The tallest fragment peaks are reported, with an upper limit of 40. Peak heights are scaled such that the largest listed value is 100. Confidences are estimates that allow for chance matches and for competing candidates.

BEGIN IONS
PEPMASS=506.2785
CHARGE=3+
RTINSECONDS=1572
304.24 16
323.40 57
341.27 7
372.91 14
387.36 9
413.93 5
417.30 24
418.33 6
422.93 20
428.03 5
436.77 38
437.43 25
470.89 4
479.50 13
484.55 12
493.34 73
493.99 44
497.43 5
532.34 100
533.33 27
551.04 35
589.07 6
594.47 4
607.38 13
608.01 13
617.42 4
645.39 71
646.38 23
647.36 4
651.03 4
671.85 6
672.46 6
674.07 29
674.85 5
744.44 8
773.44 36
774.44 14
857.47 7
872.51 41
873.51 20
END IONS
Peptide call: KVITSDEVLDLER
Estimated confidence: 0.99
PTMs: none | Molecular formula: C65H113N17O24 | Monoisotopic mass: 1515.8144 Da | Mass error: -0.5 ppm | Protein match: Dihydrolipoyl dehydrogenase (lpdA, A0AAC9QSL9) | Position in protein: 156-168 | Protein's organism: Eubacterium limosum | Observed mass: 1515.814 Da
Annotation: 304.24 [y(2)]; 341.27 [b(3)]; 372.91 [y(6)++]; 387.36 [b(7)++]; 417.30 [y(3)]; 418.33 [y(3) isotope]; 436.77 [b(8)++]; 437.43 [y(7)++]; 484.55 [b(9)-H2O++]; 493.34 [b(9)++]; 532.34 [y(4)]; 533.33 [y(4) isotope]; 551.04 [b(10)++]; 589.07 [y(10)++]; 607.38 [b(11)++]; 645.39 [y(5)]; 646.38 [y(5) isotope]; 671.85 [b(12)++]; 744.44 [y(6)]; 773.44 [b(7)]; 774.44 [b(7) isotope]; 872.51 [b(8)]

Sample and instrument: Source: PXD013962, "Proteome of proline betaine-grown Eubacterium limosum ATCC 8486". organism=Eubacterium limosum. Sample conditions: strain: ATCC 8486; material: cells; medium: defined medium with 50 mM proline betaine; treatment: growth substrate proline betaine. Digestion: trypsin. The instrument in this experiment was Orbitrap Fusion. Low-resolution MS/MS; allow 0.5 m/z on fragment masses.